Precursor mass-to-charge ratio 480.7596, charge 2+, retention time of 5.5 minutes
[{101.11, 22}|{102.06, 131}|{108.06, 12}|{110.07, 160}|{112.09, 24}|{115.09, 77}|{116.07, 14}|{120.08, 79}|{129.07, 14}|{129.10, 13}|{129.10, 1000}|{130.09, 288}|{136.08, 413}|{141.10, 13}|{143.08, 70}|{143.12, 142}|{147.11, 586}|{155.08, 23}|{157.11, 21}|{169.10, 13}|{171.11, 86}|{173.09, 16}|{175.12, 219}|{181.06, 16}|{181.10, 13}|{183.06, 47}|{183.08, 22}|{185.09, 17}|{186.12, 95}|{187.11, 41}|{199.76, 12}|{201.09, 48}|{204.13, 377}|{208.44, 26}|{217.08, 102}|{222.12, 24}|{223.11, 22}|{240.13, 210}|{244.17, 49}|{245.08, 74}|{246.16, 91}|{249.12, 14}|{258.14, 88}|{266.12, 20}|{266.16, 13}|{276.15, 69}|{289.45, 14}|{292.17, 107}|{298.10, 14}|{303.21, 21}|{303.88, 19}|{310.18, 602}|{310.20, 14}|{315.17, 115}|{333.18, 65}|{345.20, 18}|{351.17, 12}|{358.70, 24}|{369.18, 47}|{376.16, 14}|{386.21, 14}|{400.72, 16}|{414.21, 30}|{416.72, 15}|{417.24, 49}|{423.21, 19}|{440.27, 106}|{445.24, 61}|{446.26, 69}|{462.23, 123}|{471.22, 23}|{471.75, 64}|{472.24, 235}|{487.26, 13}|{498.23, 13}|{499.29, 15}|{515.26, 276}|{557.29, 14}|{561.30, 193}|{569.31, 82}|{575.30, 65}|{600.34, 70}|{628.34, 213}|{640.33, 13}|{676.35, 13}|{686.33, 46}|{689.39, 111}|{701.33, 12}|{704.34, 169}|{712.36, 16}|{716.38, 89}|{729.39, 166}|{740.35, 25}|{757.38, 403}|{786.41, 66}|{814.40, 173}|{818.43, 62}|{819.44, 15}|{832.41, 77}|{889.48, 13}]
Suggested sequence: RQTEIEGK 99%
Formula: C39H69N13O15
Matched intensity: 50%
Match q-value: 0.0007
Protein match: PALM2-AKAP2 fusion protein (PALM2AKAP2, Q9Y2D5)
Position in protein: 20-27
Organism: Homo sapiens
Assigned peaks: 101.11 = imm. K; 102.06 = imm. E; 112.09 = imm. R-NH3; 129.10 = y1-H2O; 130.09 = y1-NH3; 147.11 = y1; 186.12 = y2-H2O; 187.11 = y2-NH3; 204.13 = y2; 249.12 = b4-H2O²⁺; 315.17 = y3-H2O; 333.18 = y3; 386.21 = b3; 446.26 = y4; 471.75 = p-H2O²⁺; 472.24 = p-NH3²⁺; 487.26 = a4; 498.23 = b4-NH3; 515.26 = b4; 557.29 = y5-H2O; 575.30 = y5; 600.34 = a5; 628.34 = b5; 676.35 = y6; 729.39 = a6; 740.35 = b6-NH3; 757.38 = b6; 786.41 = a7; 814.40 = b7

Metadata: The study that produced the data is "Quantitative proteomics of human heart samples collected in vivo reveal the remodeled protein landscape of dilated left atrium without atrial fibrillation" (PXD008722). The origin of the sample is Homo sapiens. The sample: material: right atrium biopsy; clinical group: mitral valve regurgitation; fraction: 2. Cleavage enzyme: trypsin. Instrument: Q Exactive (fragmentation by HCD).